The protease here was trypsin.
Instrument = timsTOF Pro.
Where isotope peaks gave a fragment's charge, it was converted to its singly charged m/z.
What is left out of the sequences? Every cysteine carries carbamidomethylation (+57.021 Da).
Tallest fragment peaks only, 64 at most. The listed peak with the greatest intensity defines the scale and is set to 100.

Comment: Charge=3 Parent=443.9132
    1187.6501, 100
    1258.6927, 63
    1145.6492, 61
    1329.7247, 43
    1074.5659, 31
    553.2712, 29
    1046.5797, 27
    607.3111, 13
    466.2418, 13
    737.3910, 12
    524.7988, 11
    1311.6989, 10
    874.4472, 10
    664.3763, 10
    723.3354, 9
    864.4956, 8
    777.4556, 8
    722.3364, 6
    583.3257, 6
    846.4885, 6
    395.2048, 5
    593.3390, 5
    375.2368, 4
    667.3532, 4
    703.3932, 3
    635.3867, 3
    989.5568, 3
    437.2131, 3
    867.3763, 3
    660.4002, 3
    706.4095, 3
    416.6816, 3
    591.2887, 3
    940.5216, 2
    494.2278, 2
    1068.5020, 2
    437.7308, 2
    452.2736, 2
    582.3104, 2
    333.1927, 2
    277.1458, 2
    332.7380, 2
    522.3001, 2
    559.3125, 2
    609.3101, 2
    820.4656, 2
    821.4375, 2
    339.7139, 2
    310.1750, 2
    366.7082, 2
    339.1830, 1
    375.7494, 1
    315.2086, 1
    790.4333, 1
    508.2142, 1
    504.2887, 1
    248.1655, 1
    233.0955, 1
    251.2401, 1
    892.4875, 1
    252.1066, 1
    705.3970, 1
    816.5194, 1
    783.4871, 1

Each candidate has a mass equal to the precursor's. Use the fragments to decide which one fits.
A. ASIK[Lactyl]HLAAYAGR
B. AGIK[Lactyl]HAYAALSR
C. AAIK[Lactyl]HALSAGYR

The answer is C, AAIK[Lactyl]HALSAGYR.

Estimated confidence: fairly confident
Identified fragments: [(395.2048, "y3 +GYR"), (466.2418, "y4 +A"), (553.2712, "y5 +S"), (737.3910, "y7 +AL"), (874.4472, "y8 +H"), (437.7308, "y8²⁺"), (1074.5659, "y9 +K[Lactyl]"), (1187.6501, "y10 +I"), (1258.6927, "y11 +A"), (593.3390, "b5"), (664.3763, "b6 +A"), (777.4556, "b7 +L"), (864.4956, "b8 +S"), (846.4885, "b8-H2O"), (1329.7247, "parent"), (522.3001, "internal AIK[Lactyl]H")]